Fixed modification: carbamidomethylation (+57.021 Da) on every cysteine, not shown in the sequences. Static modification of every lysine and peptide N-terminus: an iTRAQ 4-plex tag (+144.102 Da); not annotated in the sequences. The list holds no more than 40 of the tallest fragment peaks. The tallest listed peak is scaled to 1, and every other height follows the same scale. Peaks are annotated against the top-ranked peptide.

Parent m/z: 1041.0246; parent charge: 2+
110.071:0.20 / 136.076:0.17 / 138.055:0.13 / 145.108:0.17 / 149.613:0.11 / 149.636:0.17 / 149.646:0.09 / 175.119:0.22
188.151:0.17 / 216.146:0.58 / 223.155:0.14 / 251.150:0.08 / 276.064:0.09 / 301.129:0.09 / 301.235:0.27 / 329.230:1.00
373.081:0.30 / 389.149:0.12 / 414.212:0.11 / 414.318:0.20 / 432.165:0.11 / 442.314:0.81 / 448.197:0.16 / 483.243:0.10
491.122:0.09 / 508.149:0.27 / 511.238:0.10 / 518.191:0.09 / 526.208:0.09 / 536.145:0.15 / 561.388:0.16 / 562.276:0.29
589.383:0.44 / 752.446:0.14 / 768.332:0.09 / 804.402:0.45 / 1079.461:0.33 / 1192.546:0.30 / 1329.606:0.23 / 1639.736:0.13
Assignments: 175.12 = y1 +R; 562.28 = y4 +LCN; 804.40 = y6 +IE; 1079.46 = y8 +CD; 1192.55 = y9 +I; 1329.61 = y10 +H; 1639.74 = y12 +FY; 216.15 = b1 +A; 329.23 = b2 +I; 442.31 = b3 +I; 589.38 = b4 +F; 752.45 = b5 +Y; 432.17 = y3-NH3; 188.15 = a1; 301.24 = a2; 414.32 = a3; 561.39 = a4; 223.16 = internal HI-CO; 251.15 = internal HI; 276.06 = internal CD; 301.13 = internal YH; 389.15 = internal ICD; 414.21 = internal YHI; 448.20 = internal FYH; 518.19 = internal CDIE; 526.21 = internal HICD; 110.07 = H immonium; 136.08 = Y immonium; 145.11 = tag ion
Shortlist:
- AIIFYHICDIELCNR (0.99)
Modified residues: only the fixed ones
Chemical formula: C90[13C]3H145N24[15N]O25S2
Precursor mass error: -0.5 ppm
Explained intensity: 82%
From protein: Predicted gene 1096 (Gm1096, A0ABA7IXB7)
Organism: Mus musculus
Observed mass: 2080.035 Da
Stretches of unproven order: C8-D9, I10-E11, L12-N14

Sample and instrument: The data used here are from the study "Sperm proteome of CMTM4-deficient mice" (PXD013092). Source species: Mus musculus. The enzyme used for digestion was trypsin. Data acquired on Q Exactive.